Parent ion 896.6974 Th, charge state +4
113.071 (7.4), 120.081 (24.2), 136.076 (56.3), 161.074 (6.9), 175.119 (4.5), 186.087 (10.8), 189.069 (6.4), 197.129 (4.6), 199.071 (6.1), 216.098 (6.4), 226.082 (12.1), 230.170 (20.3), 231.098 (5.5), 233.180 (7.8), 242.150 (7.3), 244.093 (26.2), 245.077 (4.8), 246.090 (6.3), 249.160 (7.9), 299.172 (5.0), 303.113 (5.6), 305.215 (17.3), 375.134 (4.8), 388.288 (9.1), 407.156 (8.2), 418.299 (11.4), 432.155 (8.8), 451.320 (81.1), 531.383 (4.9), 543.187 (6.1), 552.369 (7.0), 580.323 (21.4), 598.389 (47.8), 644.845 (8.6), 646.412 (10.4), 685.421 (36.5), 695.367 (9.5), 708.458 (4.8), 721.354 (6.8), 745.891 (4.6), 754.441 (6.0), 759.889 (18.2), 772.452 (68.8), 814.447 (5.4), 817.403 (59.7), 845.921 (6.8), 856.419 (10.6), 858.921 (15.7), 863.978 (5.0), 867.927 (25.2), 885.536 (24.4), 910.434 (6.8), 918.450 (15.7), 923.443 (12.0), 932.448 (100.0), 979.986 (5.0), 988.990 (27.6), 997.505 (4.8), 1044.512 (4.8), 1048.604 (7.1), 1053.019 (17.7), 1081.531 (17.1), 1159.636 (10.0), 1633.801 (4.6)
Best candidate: [TMTpro]-LLDRNQDETEDTELQGMNEYLSSFK[TMTpro]
Confidence: high
Chemical formula: C141[13C]14H245N35[15N]4O55S
Monoisotopic mass: 3582.7645 Da
Precursor error: -1.1 ppm
Intensity explained: 84%
Backbone bonds with an ion: 19 of 24
Measured neutral mass: 3582.760 Da
Order not fixed by the main ion series: R4-D7, M17-E19
Fragment matches:
- 120.08: imm. F
- 136.08: imm. Y
- 161.07: int. GM-CO
- 186.09: int. QG
- 189.07: int. GM
- 216.10: int. QD-CO
- 231.10: int. ET
- 242.15: int. LQ
- 244.09: int. QD
- 245.08: int. DE
- 246.09: int. MN
- 299.17: int. LQG
- 303.11: int. GMN
- 305.22: whole tag
- 375.13: int. MNE
- 407.16: int. NEY
- 418.30: b1
- 432.16: int. GMNE
- 451.32: y1
- 531.38: b2
- 580.32: b7^2+
- 598.39: y2
- 644.85: b8^2+
- 646.41: b3
- 685.42: y3
- 695.37: b9^2+
- 754.44: y4-H2O
- 759.89: b10^2+
- 772.45: y4
- 817.40: b11^2+
- 858.92: b12-H2O^2+
- 867.93: b12^2+
- 885.54: y5
- 923.44: b13-H2O^2+
- 932.45: b13^2+
- 979.99: b14-H2O^2+
- 988.99: b14^2+
- 1044.51: b15-NH3^2+
- 1048.60: y6
- 1053.02: b15^2+
- 1081.53: b16^2+
- 1159.64: b7
- 1633.80: b11

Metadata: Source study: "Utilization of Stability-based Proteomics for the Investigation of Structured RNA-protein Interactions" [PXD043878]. The sample was taken from Homo sapiens. Conditions of this sample: strain: LNCaP; material: nuclear lysate. The proteins underwent trypsin digestion. Recorded with HCD fragmentation (instrument: Orbitrap Exploris 480).